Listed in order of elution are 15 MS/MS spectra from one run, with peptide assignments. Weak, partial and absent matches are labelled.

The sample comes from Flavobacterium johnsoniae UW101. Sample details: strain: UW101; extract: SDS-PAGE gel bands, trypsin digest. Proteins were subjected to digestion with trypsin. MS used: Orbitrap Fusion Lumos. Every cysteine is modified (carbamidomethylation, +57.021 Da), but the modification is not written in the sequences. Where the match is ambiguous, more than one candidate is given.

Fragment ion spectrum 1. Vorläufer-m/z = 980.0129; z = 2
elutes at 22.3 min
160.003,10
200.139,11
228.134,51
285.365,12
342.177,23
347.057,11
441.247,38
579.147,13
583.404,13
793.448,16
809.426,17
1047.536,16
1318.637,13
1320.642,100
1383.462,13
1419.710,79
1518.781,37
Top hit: NLNVVVGSEH[Oxidation]THGAQKPR
Conf.: long shot
Peak annotations:
y7	793.45
y9	1047.54
y12	1320.64
y13	1419.71
y14	1518.78
y15 2+	809.43
b2	228.13
b3	342.18
b4	441.25
a2	200.14

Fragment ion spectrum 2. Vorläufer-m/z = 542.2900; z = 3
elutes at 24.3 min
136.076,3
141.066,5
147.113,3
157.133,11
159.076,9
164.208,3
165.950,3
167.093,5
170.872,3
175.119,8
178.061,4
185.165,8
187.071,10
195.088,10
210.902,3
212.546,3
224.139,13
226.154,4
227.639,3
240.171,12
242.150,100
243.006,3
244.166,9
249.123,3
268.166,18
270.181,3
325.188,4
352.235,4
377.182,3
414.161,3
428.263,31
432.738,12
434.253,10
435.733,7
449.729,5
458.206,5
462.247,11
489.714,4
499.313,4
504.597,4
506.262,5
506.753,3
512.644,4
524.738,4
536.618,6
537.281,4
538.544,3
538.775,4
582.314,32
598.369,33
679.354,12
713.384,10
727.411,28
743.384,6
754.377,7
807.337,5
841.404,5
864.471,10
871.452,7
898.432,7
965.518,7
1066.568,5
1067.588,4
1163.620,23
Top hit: [Delta:H(2)C(2)]-LQGHPTTHEGLPGVR
Conf.: likely
Peak annotations:
y1	175.12
y4	428.26
y6	598.37
y7	727.41
y8	864.47
y8 2+	432.74
y9	965.52
y10	1066.57
y11	1163.62
y11 2+	582.31
y13 2+	679.35
y14 2+	743.38
b2	268.17
b3	325.19
b4	462.25
b8 2+	449.73
a2	240.17
a4	434.25
precursor-NH3 3+	536.62
int(EG-CO)	159.08
int(GH-CO)	167.09
int(EG)	187.07
int(GH)	195.09

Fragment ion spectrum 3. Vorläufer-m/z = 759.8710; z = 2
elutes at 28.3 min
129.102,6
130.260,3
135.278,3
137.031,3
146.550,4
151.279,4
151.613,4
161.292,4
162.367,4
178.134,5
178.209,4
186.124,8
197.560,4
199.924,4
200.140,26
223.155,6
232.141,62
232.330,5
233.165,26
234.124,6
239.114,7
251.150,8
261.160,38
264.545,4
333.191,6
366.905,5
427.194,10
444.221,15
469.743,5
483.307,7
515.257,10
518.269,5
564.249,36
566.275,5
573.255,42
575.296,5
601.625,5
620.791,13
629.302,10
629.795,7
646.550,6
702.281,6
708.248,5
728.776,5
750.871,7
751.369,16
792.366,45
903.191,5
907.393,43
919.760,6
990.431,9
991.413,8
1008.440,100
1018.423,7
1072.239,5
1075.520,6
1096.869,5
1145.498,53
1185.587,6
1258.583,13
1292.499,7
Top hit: LFIHTDYNAPN[Deamidated]GR
Conf.: near certain
Peak annotations:
y2	232.14
y4	444.22
y5	515.26
y6	629.30
y7	792.37
y8	907.39
y9	1008.44
y10	1145.50
y10 2+	573.26
y11	1258.58
y11 2+	629.80
b2	261.16
b9	1075.52
y4-NH3	427.19
y9-H2O	990.43
y9-NH3	991.41
y10-H2O 2+	564.25
y11-H2O 2+	620.79
a2	233.17
precursor-H2O 2+	750.87
int(IH-CO)	223.16
int(HT)	239.11
int(IH)	251.15

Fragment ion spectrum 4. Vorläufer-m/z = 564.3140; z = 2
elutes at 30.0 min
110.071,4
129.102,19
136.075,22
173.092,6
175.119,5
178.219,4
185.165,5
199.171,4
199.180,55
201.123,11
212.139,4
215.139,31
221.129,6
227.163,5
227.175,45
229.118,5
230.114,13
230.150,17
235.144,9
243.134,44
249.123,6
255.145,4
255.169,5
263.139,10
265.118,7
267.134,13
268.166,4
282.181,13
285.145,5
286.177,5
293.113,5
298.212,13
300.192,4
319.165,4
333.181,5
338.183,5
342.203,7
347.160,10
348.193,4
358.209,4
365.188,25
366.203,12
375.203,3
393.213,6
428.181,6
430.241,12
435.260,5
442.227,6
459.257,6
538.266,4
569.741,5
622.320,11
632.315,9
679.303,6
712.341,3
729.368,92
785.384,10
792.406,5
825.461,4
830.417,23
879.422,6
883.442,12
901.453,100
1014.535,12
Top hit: ILATPW[Oxidation]SAPR
Conf.: likely
Peak annotations:
y1	175.12
y4	430.24
y5	632.32
y6	729.37
y6 2+	365.19
y7	830.42
y8	901.45
y9	1014.54
b2	227.18
b3	298.21
y2-NH3	255.15
y6-NH3	712.34
y8-H2O	883.44
y8-H2O 2+	442.23
a2	199.18
int(AT)	173.09
int(LAT-H2O)	268.17
int(LAT)	286.18

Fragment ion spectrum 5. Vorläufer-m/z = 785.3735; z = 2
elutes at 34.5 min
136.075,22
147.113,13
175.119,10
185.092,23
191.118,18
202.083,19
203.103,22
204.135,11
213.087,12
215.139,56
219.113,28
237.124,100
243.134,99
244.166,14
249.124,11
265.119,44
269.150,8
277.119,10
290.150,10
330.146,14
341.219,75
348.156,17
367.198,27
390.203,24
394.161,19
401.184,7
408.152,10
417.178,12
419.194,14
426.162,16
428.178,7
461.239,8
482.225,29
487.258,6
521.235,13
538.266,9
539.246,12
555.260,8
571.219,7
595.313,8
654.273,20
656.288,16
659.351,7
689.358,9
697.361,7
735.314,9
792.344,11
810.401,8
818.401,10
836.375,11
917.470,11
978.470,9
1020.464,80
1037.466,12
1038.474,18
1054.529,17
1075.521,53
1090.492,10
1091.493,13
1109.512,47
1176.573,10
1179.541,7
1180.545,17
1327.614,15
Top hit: IEFAAP[Oxidation]DNTIDYGK
Conf.: likely
Peak annotations:
y1	147.11
y2	204.14
y3	367.20
y4	482.23
y5	595.31
y7	810.40
y9	1038.47
y10	1109.51
y10 2+	555.26
y11	1180.55
y12	1327.61
b2	243.13
b3	390.20
b4	461.24
y9-H2O	1020.46
y10-H2O	1091.49
a2	215.14
int(FAA)	290.15
int(EFA-H2O)	330.15
int(EFA)	348.16
int(EFAA)	419.19
Imm-Y	136.08

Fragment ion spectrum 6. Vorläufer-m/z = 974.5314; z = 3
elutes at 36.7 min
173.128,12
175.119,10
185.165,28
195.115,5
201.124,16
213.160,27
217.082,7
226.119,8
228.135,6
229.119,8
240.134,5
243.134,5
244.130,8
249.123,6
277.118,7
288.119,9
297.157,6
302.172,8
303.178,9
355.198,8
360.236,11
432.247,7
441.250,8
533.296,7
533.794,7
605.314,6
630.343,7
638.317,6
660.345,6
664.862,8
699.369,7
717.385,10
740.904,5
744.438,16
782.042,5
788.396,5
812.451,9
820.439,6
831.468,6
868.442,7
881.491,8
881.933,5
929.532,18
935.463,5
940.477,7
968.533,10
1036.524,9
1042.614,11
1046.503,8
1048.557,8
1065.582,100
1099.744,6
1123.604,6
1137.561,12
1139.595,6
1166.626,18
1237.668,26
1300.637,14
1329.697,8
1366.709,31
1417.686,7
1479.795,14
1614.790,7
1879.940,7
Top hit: SLTADKTIVINN[Deamidated]GLLEATPSHSQLIQR selected as M+1
Conf.: likely
Runners-up: SLTADKTIVIN[Deamidated]NGLLEATPSHSQLIQR selected as M+1 [long shot]
Peak annotations for the first candidate:
y1	175.12
y2	303.18
y6	744.44
y7	881.49
y7 2+	441.25
y8	968.53
y9	1065.58
y9 2+	533.30
y10	1166.63
y11	1237.67
y12	1366.71
y13	1479.80
b2	201.12
b3	302.17
b7	717.39
b9	929.53
b10	1042.61
b13 2+	664.86
y7-H2O 2+	432.25
y9-NH3	1048.56
b4-H2O	355.20
b7-H2O	699.37
b8-H2O	812.45
a2	173.13
int(IV-CO)	185.17
int(IV)	213.16
int(IN)	228.14
int(LE)	243.13
int(DK)	244.13
int(TAD)	288.12
y9 2+ M+1	533.79

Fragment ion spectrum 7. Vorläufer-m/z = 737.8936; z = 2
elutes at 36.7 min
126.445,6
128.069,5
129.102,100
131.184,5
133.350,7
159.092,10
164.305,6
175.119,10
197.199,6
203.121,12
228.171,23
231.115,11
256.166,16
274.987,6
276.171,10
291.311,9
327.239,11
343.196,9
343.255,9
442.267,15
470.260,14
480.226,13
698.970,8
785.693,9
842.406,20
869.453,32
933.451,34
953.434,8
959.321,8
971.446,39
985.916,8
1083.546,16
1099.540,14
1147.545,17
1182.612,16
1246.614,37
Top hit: VKVDVPNLEWM[Oxidation]K selected as M+1
Conf.: likely
Runners-up: VKVDVPNLEW[Oxidation]MK selected as M+1 [long shot]
Too few site-determining ions to place the modification firmly.
Peak annotations for the first candidate:
y3	480.23
y7	933.45
y9	1147.55
y10	1246.61
b2	228.17
b3	327.24
b4	442.27
y1-H2O	129.10
y7-CH4SO	869.45
y9-CH4SO	1083.55
y10-CH4SO	1182.61
int(KVD)	343.20
Imm-W	159.09

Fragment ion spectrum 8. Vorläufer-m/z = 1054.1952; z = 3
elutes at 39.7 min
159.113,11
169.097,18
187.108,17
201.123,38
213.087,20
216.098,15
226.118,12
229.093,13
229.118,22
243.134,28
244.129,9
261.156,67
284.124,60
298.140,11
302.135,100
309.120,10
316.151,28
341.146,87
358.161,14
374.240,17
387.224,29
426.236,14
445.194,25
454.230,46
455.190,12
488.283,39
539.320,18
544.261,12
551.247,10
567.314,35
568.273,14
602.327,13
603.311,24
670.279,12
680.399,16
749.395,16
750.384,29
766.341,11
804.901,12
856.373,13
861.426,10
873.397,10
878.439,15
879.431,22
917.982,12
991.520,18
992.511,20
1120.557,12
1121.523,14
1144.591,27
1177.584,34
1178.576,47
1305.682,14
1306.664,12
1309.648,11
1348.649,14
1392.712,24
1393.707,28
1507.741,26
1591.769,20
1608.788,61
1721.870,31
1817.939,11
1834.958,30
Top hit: VSDLETNNPDQILITN[Deamidated]SKGELEFNNINK
Conf.: very likely
Peak annotations:
y2	261.16
y3	374.24
y4	488.28
y5	602.33
y6	749.40
y7	878.44
y8	991.52
y9	1120.56
y10	1177.58
y11	1305.68
y12	1392.71
y13	1507.74
y14	1608.79
y14 2+	804.90
y15	1721.87
y16	1834.96
y16 2+	917.98
y20 2+	1144.59
b2	187.11
b3	302.14
b5	544.26
b8	873.40
y2-NH3	244.13
y14-NH3	1591.77
y16-NH3	1817.94
b2-H2O	169.10
b3-H2O	284.12
b8-NH3	856.37
a2	159.11
int(DL-CO)	201.12
int(PD)	213.09
int(TN)	216.10
int(NN)	229.09
int(DL)	229.12
int(LE)	243.13
int(SDL-H2O)	298.14
int(SDL)	316.15
int(PDQ)	341.15
int(DLE)	358.16
int(SDLE)	445.19
int(PDQI)	454.23
int(NPDQ)	455.19
int(PDQIL)	567.31
int(PDQILI)	680.40
y12 M+1	1393.71

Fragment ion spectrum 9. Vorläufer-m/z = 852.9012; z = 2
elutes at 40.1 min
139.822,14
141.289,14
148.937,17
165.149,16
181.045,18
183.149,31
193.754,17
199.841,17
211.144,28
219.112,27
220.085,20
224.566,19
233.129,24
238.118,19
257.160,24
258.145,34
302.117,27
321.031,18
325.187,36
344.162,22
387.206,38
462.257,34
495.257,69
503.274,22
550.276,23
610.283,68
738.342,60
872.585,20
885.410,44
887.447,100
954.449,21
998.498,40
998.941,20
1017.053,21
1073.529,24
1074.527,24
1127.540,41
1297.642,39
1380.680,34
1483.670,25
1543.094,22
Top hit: YPM[Oxidation]GLELFGAN[Deamidated]GYQK
Conf.: very likely
Peak annotations:
y4	495.26
y5	610.28
y7	738.34
y8	885.41
y9	998.50
y10	1127.54
y12	1297.64
y2-H2O	257.16
y2-NH3	258.15
y13-CH4SO	1380.68
b3-CH4SO	344.16
a2	233.13
int(PM[Oxidation]G)	302.12

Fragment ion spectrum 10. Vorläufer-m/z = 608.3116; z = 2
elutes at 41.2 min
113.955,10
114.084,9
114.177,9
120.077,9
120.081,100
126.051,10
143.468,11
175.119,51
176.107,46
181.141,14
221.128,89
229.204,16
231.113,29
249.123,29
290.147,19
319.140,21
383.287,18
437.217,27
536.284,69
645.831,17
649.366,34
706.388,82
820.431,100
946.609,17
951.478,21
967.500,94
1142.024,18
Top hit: FTFNGIVFDR
Conf.: near certain
Peak annotations:
y1	175.12
y2	290.15
y3	437.22
y4	536.28
y5	649.37
y6	706.39
y7	820.43
y8	967.50
b2	249.12
b2-H2O	231.11
a2	221.13
int(FNG)	319.14
Imm-F	120.08

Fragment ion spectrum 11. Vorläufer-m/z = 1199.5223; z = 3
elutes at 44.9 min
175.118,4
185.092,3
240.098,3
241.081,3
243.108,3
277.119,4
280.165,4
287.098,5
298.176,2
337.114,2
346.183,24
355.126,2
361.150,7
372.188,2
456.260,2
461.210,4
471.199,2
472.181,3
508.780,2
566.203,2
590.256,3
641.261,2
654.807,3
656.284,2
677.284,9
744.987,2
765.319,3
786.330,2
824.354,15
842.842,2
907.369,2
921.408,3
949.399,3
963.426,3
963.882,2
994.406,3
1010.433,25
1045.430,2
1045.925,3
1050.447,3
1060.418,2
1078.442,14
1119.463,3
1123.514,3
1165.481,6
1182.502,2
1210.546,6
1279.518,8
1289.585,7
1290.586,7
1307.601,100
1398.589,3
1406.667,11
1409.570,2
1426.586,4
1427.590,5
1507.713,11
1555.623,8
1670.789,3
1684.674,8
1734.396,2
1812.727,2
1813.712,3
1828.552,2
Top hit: N[Deamidated]GNIDDRYESNFEEQNYTVPSIWFSEDGNR
Conf.: very likely
Runners-up: NGN[Deamidated]IDDRYESNFEEQNYTVPSIWFSEDGNR [long shot]
Too few site-determining ions to place the modification firmly.
Peak annotations for the first candidate:
y1	175.12
y3	346.18
y4	461.21
y5	590.26
y6	677.28
y7	824.35
y8	1010.43
y9	1123.51
y10	1210.55
y11	1307.60
y12	1406.67
y13	1507.71
y14	1670.79
b3	287.10
b7	786.33
b8	949.40
b9	1078.44
b10	1165.48
b11	1279.52
b12	1426.59
b13	1555.62
b14	1684.67
b14 2+	842.84
b15	1812.73
b16 2+	963.88
b17 2+	1045.43
y11-H2O	1289.59
b12-NH3	1409.57
a8	921.41
a9	1050.45
a12	1398.59
int(PS)	185.09
int(QN)	243.11
int(FE)	277.12
int(TVP-H2O)	280.17
int(TVP)	298.18
b17 2+ M+1	1045.93
y11-H2O M+1	1290.59
b12 M+1	1427.59

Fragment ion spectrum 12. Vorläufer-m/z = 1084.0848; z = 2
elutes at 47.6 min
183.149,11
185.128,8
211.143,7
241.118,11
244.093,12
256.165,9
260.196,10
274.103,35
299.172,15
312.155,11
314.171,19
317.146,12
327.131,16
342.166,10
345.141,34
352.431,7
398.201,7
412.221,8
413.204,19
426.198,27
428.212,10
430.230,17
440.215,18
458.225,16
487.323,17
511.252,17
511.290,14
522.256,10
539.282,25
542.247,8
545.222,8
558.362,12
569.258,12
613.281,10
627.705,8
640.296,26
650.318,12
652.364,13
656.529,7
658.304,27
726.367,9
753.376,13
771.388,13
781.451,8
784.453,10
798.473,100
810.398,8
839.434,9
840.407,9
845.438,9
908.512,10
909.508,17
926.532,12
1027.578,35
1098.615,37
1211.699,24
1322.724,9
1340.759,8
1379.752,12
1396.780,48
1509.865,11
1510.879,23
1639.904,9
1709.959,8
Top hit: TGDALAELGQLATQPE[Methyl]ANIIK
Conf.: very likely
Peak annotations:
y2	260.20
y4	487.32
y5	558.36
y7	798.47
y8	926.53
y9	1027.58
y10	1098.62
y11	1211.70
y13	1396.78
y14	1509.87
b3	274.10
b4	345.14
b5	458.23
b7	658.30
b8	771.39
y7-NH3	781.45
y8-H2O	908.51
y8-NH3	909.51
y12-NH3	1322.72
y13-NH3	1379.75
b4-H2O	327.13
b5-H2O	440.22
b6-H2O	511.25
b7-H2O	640.30
b8-H2O	753.38
b9-H2O	810.40
a4	317.15
a5	430.23
int(AL)	185.13
int(PE[Methyl])	241.12
int(GDA)	244.09
int(ALA)	256.17
int(LGQ)	299.17
int(PE[Methyl]A)	312.16
int(LAE)	314.17
int(ATQP)	398.20
int(PE[Methyl]AN)	426.20
int(ELGQ)	428.21
int(PE[Methyl]ANI)	539.28
int(PE[Methyl]ANII)	652.36

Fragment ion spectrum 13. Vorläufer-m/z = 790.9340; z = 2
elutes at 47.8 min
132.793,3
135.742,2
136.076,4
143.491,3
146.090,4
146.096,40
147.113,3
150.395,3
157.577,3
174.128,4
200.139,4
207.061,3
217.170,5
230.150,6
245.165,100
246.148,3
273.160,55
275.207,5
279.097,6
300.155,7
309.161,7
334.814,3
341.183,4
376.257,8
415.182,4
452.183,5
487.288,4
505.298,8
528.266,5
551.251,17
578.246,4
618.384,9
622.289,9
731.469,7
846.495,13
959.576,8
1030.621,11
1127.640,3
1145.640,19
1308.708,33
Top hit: [Delta:H(2)C(2)]-VFYDAIDIIETKK
Conf.: very likely
Peak annotations:
y1	147.11
y2	275.21
y3	376.26
y4	505.30
y5	618.38
y6	731.47
y7	846.50
y8	959.58
y9	1030.62
y10	1145.64
y11	1308.71
b2	273.16
b4	551.25
b5	622.29
y4-H2O	487.29
y10-H2O	1127.64
a2	245.17
int(TK)	230.15
int(YD)	279.10
int(DAI)	300.16
int(DAID)	415.18
Imm-Y	136.08

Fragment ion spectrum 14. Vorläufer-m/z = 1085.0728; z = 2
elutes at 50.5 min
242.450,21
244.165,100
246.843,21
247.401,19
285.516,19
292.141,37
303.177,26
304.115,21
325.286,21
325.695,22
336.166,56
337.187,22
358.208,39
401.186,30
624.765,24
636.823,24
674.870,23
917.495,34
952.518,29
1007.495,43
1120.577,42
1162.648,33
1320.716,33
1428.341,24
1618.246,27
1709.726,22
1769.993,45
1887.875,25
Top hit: [Delta:H(2)C(2)]-TAHPM[Oxidation]GVLSALTSALTAFNPK
Conf.: long shot
Peak annotations:
y2	244.17
y3	358.21
y11	1162.65
y13	1320.72
y18 2+	917.50
b3	336.17
b10	1007.50
b11	1120.58
int(PM[Oxidation]GV)	401.19

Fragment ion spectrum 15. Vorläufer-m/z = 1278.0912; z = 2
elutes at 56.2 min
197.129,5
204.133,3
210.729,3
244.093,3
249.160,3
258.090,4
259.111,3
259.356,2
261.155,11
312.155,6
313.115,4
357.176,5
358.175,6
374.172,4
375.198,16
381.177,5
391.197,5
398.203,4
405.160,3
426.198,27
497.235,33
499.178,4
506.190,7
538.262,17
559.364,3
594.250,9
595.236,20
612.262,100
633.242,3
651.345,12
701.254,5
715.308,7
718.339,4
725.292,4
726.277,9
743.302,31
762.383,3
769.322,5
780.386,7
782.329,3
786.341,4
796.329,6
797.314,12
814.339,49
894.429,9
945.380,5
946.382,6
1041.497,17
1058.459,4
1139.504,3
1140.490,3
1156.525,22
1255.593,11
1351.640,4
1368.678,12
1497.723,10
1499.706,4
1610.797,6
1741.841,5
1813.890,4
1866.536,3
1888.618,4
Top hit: [Delta:H(2)C(2)]-LGDNADMAMIELVDFNELYNGGK
Conf.: very likely
Peak annotations:
y2	204.13
y3	261.16
y4	375.20
y5	538.26
y6	651.35
y7	780.39
y8	894.43
y9	1041.50
y10	1156.53
y11	1255.59
y12	1368.68
y13	1497.72
y14	1610.80
y15	1741.84
b2	197.13
b3	312.16
b4	426.20
b5	497.24
b6	612.26
b7	743.30
b8	814.34
b9	945.38
b10	1058.46
y4-NH3	358.18
y7-H2O	762.38
y10-NH3	1139.50
y12-NH3	1351.64
b6-H2O	594.25
b6-NH3	595.24
b7-H2O	725.29
b7-NH3	726.28
b8-H2O	796.33
b8-NH3	797.31
a4	398.20
a7	715.31
a8	786.34
int(NE)	244.09
int(NEL)	357.18
int(MIE)	374.17
int(LYN)	391.20
int(DFNE)	506.19